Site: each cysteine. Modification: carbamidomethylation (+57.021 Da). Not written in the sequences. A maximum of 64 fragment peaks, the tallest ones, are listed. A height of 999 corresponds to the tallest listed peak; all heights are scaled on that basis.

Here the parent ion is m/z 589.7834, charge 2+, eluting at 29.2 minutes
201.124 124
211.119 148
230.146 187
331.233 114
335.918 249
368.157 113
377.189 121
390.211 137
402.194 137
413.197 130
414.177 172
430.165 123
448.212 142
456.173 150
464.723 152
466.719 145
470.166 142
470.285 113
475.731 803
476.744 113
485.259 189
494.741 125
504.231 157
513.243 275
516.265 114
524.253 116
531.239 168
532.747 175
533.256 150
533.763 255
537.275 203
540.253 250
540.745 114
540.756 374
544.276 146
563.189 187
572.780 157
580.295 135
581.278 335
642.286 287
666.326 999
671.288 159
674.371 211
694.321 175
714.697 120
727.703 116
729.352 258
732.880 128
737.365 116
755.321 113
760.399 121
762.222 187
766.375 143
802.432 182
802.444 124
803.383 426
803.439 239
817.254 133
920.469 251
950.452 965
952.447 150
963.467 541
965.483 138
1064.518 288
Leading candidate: VEFHEFTNR, 0.99
Modifications: none; Formula: C53H75N15O16; Precursor error: +0.5 ppm; Bonds covered: 6 of 8; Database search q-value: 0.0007; Protein: Protein pelota homolog (pelA, A0ABY6HR52); Neutral mass: 1177.552 Da
Interpreted peaks:
201.124 124 a2
211.119 148 ?
230.146 187 ?
331.233 114 ?
335.918 249 ?
368.157 113 ?
377.189 121 ?
390.211 137 y3
402.194 137 y6 2+
413.197 130 ?
414.177 172 internal-EFH
430.165 123 ?
448.212 142 ?
456.173 150 ?
464.723 152 ?
466.719 145 y7-H2O 2+
470.166 142 ?
470.285 113 ?
475.731 803 y7 2+
476.744 113 ?
485.259 189 ?
494.741 125 ?
504.231 157 ?
513.243 275 b4
516.265 114 ?
524.253 116 ?
531.239 168 y8-H2O 2+
532.747 175 ?
533.256 150 ?
533.763 255 ?
537.275 203 y4
540.253 250 y8 2+
540.745 114 ?
540.756 374 ?
544.276 146 ?
563.189 187 ?
572.780 157 ?
580.295 135 ?
581.278 335 prec-NH3 2+
642.286 287 b5
666.326 999 y5
671.288 159 ?
674.371 211 ?
694.321 175 ?
714.697 120 ?
727.703 116 ?
729.352 258 ?
732.880 128 ?
737.365 116 ?
755.321 113 ?
760.399 121 ?
762.222 187 ?
766.375 143 ?
802.432 182 ?
802.444 124 ?
803.383 426 y6
803.439 239 ?
817.254 133 ?
920.469 251 ?
950.452 965 y7
952.447 150 ?
963.467 541 ?
965.483 138 ?
1064.518 288 ?

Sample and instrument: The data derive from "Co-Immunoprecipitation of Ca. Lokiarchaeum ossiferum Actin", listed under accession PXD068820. Sample: Candidatus Lokiarchaeum ossiferum. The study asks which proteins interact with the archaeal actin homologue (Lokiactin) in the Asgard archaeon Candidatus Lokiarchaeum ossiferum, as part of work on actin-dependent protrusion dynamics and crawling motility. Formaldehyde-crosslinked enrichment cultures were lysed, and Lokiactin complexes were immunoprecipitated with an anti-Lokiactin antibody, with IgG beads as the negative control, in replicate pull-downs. Recorded for this sample: material: formaldehyde-crosslinked cell lysate; treatment: IgG beads (control); extract: immunoprecipitation, on-bead digest. Digestion: trypsin. Data acquired on timsTOF HT.